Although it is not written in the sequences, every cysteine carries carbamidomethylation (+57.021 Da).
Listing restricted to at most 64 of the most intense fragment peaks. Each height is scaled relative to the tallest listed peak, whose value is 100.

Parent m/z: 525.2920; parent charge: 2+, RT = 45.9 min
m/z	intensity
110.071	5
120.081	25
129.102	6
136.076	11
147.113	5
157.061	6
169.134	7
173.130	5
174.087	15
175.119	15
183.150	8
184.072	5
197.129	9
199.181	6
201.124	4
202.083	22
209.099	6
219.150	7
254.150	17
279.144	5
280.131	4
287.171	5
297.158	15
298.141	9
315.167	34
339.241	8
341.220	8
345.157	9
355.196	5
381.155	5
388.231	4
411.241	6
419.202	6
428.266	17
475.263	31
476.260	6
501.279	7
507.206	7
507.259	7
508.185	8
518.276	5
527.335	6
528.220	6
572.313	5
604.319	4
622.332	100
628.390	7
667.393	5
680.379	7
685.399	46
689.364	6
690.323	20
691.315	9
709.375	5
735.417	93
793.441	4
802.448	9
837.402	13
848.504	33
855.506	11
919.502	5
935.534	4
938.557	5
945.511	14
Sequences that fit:
  NSLLFSNVR (prob. 99%)
Modifications: none | Formula: C46H76N14O14 | Precursor mass error: +2.8 ppm | Matched intensity: 52% | Bonds covered: 7 of 8 | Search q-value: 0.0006 | Measured neutral mass: 1048.569 Da | Order not shown by the fragments: N7-V8
Marked peaks:
110.071	5	none
120.081	25	immonium F
129.102	6	none
136.076	11	none
147.113	5	none
157.061	6	none
169.134	7	none
173.130	5	int SL-CO
174.087	15	a2
175.119	15	y1
183.150	8	none
184.072	5	b2-H2O
197.129	9	none
199.181	6	none
201.124	4	int SL
202.083	22	b2
209.099	6	none
219.150	7	none
254.150	17	none
279.144	5	none
280.131	4	none
287.171	5	a3
297.158	15	b3-H2O
298.141	9	b3-NH3
315.167	34	b3
339.241	8	none
341.220	8	none
345.157	9	none
355.196	5	none
381.155	5	none
388.231	4	y3
411.241	6	none
419.202	6	none
428.266	17	none
475.263	31	y4
476.260	6	none
501.279	7	none
507.206	7	none
507.259	7	none
508.185	8	none
518.276	5	none
527.335	6	none
528.220	6	none
572.313	5	none
604.319	4	y5-H2O
622.332	100	y5
628.390	7	none
667.393	5	none
680.379	7	none
685.399	46	none
689.364	6	none
690.323	20	none
691.315	9	none
709.375	5	none
735.417	93	y6
793.441	4	none
802.448	9	none
837.402	13	none
848.504	33	y7
855.506	11	none
919.502	5	none
935.534	4	y8
938.557	5	none
945.511	14	none

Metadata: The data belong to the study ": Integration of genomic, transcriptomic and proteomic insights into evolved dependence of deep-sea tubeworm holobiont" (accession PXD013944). Sample details: organism: Paraescarpia echinospica with endosymbiont; material: trophosome; setting: deep-sea cold seep. The sample was digested using trypsin. Spectra from LTQ Orbitrap.